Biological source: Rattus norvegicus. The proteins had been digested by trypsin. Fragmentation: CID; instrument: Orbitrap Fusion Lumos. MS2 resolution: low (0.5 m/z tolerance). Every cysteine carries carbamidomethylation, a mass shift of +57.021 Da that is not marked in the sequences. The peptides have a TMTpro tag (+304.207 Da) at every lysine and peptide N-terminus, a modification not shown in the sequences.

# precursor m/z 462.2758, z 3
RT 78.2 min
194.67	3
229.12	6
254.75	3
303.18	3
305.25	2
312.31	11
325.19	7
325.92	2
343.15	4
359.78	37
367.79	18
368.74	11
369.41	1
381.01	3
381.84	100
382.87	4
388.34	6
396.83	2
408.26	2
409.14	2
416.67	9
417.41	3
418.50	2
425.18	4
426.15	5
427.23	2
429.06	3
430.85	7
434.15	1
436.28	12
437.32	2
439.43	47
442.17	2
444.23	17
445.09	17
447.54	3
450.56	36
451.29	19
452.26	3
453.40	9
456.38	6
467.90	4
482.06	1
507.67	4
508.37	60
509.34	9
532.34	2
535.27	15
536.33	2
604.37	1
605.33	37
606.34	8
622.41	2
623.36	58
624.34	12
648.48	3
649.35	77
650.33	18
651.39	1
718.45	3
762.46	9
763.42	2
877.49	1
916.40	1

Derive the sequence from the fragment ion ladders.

The 3+ precursor at m/z 462.2758 corresponds to a neutral mass of 1383.806 Da.

y ladder, read from the C-terminal end, beginning with water plus a proton (19.018):
y1 451.29: +432.27 = K(+304.21)
y2 508.37: +57.08 = G
y3 623.36: +114.99 = D
Step from the final y ion to the whole peptide (MH+): 761.45 = an unread stretch

b series (read from the N-terminus; start 1.007, a proton):
b1 436.28: +435.27 = M with the terminal +304.21
b2 535.27: +98.99 = V
b3 649.35: +114.08 = N
b4 762.46: +113.11 = L/I
b5 877.49: +115.03 = D
From the end of the b ladder to the whole peptide (MH+, less water): 489.31 = tentatively G + K(+304.21), order unknown

Matched to MVNIDGK, 1383.804 Da calc. The steps do not tell L from I, so the letters chosen there are not shown by the ladders.

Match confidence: very high
Interpreted peaks:
mz,ion
381.84,b4^2
649.35,b3
508.37,y2
623.36,y3
439.43,b5^2
359.78,y4-H2O^2
605.33,y3-H2O
451.29,y1
650.33,b3+i
535.27,b2
624.34,y3+i
436.28,b1
312.31,y3^2
416.67,y5-H2O^2
509.34,y2+i
762.46,b4
467.90,b6^2
452.26,y1+i
254.75,y2^2
718.45,y4-H2O
763.42,b4+i
536.33,b2+i
408.26,a1
437.32,b1+i
877.49,b5